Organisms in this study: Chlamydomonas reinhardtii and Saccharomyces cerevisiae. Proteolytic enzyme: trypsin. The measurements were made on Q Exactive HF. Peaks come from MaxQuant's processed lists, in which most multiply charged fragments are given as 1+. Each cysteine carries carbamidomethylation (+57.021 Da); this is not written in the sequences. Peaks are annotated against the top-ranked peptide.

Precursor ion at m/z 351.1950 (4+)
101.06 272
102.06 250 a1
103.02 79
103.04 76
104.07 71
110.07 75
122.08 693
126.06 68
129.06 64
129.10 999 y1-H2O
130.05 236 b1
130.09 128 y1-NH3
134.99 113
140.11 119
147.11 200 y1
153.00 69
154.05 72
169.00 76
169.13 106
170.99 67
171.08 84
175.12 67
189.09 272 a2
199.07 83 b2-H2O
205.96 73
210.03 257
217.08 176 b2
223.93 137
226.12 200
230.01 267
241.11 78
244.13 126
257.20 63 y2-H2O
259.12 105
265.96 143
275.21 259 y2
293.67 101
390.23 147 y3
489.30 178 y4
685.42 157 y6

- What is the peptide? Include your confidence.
  [Acetyl]-SSEDKKPVVDKK [secure, 99%]

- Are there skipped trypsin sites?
  2: after K5 and K11.